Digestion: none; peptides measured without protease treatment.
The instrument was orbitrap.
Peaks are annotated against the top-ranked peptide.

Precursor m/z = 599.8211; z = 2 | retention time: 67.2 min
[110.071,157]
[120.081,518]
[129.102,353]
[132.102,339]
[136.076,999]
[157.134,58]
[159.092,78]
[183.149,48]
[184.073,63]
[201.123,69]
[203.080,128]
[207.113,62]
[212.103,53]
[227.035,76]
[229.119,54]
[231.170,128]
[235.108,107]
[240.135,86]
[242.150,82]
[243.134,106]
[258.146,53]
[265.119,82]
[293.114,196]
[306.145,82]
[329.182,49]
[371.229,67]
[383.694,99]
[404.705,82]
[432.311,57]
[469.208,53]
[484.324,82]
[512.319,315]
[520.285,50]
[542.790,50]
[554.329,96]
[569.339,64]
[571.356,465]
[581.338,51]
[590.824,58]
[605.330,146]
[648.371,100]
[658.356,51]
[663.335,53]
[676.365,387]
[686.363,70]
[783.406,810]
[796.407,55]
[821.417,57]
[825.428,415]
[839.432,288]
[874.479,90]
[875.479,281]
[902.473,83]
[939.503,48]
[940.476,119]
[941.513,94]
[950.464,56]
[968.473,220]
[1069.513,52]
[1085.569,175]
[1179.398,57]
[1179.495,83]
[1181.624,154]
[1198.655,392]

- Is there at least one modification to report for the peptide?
  Negative.

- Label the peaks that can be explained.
  132.102 is y1; 231.170 is y2; 258.146 is b2; 371.229 is b3; 605.330 is b5; 676.365 is b6; 839.432 is b7; 968.473 is b8; 240.135 is b2-H2O; 658.356 is b6-H2O; 821.417 is b7-H2O; 950.464 is b8-H2O; 648.371 is a6; 940.476 is a8; 306.145 is internal SFA; 469.208 is internal SFAY; 120.081 is F immonium; 136.076 is Y immonium

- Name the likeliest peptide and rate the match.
  #1 KEISFAYEVL (99%)

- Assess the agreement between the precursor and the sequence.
  Theoretical m/z = 599.8213, thus error = -0.4 ppm.

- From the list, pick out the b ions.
  b2, b3, b5, b6, b7 and b8.

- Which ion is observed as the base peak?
  m/z 136.076 is due to Y immonium, that is, the immonium ion of tyrosine.

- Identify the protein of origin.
  DnaJ homolog subfamily A member 2 (DNAJA2, O60884), residues 48 to 57.